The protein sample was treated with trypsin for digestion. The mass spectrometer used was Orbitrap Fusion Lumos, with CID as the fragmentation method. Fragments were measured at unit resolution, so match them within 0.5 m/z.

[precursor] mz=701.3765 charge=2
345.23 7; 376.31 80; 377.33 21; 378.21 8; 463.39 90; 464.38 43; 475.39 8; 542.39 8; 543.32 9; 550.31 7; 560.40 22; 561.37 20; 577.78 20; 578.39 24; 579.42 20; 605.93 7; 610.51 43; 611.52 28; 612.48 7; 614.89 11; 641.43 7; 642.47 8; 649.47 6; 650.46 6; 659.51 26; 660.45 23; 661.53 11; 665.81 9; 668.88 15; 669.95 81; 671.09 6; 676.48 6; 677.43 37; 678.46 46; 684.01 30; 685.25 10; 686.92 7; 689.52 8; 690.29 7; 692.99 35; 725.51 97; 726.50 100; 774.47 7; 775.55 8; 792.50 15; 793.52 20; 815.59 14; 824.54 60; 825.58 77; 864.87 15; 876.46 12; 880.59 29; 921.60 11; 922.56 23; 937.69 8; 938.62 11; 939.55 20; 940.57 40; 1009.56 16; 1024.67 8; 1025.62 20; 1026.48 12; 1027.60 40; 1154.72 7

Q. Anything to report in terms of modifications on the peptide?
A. Yes. The peptide carries the following: a TMT 6/10/11-plex tag on K10.

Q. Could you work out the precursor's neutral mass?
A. Evaluating 2 × (m/z − 1.00728) gives 1400.738 Da.

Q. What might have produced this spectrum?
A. TFESLVDFSK[TMT6plex], probability 0.99

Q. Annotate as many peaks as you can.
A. 376.31 (y_1), 463.39 (y_2), 610.51 (y_3), 725.51 (y_4), 824.54 (y_5), 937.69 (y_6), 1024.67 (y_7), 378.21 (b_3), 578.39 (b_5), 677.43 (b_6), 792.50 (b_7), 939.55 (b_8), 560.40 (b_5-H2O), 659.51 (b_6-H2O), 774.47 (b_7-H2O), 921.60 (b_8-H2O), 550.31 (a_5), 649.47 (a_6), 377.33 (y_1 isotope)